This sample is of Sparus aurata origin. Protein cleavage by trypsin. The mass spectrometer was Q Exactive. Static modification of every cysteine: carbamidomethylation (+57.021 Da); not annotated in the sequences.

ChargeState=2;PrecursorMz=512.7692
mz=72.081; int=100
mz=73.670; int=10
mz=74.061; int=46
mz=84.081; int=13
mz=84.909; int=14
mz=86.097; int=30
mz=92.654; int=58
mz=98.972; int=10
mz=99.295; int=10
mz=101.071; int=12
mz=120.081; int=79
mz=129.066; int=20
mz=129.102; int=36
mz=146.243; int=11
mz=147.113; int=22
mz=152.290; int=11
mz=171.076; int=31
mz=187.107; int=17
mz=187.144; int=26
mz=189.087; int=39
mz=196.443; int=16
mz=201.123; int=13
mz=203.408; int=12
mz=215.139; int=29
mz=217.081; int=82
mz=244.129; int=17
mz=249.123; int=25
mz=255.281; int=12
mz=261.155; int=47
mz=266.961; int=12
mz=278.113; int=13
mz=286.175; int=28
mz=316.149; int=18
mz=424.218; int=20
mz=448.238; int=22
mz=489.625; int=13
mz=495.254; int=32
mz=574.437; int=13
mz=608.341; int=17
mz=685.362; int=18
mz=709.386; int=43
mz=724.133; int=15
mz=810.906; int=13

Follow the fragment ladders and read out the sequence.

Converting the precursor at m/z 512.7692 (2+) to neutral mass gives 1023.524 Da.

y series, C-terminal residue first, counted from water plus a proton (19.018):
y1 147.113: +128.095 = K
y2 261.155: +114.042 = N
y3 424.218: +163.063 = Y
y4 495.254: +71.036 = A
y5 608.341: +113.087 = L/I
y6 709.386: +101.045 = T
Beyond the last y ion, up to the whole peptide (MH+): 315.15 = an open gap

b series, read from the N-terminus, starting from a proton (1.007):
b2 217.081: +216.074 = perhaps D + T, or E + S (order unknown)
b3 316.149: +99.068 = V

Sequence with mass gaps: (216.074 Da)VTLAYNK. L is written for L/I.

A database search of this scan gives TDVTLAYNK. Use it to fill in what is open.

TD accounts for the 216.074 gap (calc. 216.075).
The whole peptide comes to 1023.524 Da, against 1023.524 measured.

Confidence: high, 99%
Peak assignments:
* 72.081 = immonium V
* 74.061 = a1
* 84.081 = immonium K-NH3
* 86.097 = immonium L/I
* 129.102 = y1-H2O
* 147.113 = y1
* 187.144 = int. TL-CO
* 189.087 = a2
* 201.123 = int. VT
* 215.139 = int. TL
* 217.081 = b2
* 244.129 = y2-NH3
* 261.155 = y2
* 278.113 = int. YN
* 286.175 = int. TLA
* 316.149 = b3
* 424.218 = y3
* 495.254 = y4
* 608.341 = y5
* 709.386 = y6